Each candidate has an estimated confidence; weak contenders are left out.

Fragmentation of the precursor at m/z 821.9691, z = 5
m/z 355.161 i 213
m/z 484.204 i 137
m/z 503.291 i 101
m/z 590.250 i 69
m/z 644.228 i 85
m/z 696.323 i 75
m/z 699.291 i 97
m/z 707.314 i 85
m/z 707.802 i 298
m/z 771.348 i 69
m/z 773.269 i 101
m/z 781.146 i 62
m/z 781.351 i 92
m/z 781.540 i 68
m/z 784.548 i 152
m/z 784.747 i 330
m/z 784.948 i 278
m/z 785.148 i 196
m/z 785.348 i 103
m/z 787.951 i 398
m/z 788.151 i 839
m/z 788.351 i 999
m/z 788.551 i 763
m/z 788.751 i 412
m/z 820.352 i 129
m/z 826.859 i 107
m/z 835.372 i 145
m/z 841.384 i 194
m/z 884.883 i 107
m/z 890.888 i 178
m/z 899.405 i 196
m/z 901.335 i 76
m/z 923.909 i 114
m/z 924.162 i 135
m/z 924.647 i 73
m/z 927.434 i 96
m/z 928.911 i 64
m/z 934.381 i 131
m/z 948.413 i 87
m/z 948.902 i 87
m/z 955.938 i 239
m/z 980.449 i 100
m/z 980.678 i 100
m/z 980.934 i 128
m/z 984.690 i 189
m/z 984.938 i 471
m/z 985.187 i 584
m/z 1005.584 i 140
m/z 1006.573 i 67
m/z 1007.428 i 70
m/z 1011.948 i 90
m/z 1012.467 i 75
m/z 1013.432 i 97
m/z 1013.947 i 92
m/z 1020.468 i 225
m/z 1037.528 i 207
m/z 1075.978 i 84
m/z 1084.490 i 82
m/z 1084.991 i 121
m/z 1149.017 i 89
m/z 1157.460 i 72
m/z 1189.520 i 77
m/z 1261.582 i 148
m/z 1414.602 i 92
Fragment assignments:
696.323 y5
707.314 y10²⁺
771.348 y11²⁺
835.372 y12²⁺
899.405 y13²⁺
955.938 y14²⁺
1020.468 y15²⁺
1084.490 y16²⁺
1149.017 y17²⁺
1261.582 y19²⁺
1012.467 y23³⁺
787.951 y30⁵⁺
841.384 b14²⁺
826.859 y12-NH3²⁺
890.888 y13-NH3²⁺
1011.948 y15-NH3²⁺
1075.978 y16-NH3²⁺
788.151 y30⁵⁺ M+1
788.351 y30⁵⁺ M+2
788.551 y30⁵⁺ M+3
1084.991 y16²⁺ M+1
Rank 1: GLPEQEC(cam)EQQQKEPQEQELQQQHWEQHEEYQK
How sure: 90%
PTMs: carbamidomethylation on C7; Chemical formula: C173H257N51O64S; Calculated monoisotopic mass: 4104.8144 Da; Mass error: -1.3 ppm; Matched intensity: 45%; Bonds covered: 13 of 31; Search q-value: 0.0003

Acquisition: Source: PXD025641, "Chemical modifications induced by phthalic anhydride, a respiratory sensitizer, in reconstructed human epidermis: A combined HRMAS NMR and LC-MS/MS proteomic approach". Sample: Homo sapiens. Cleavage enzyme: trypsin. Mass spectrometer: Q Exactive HF.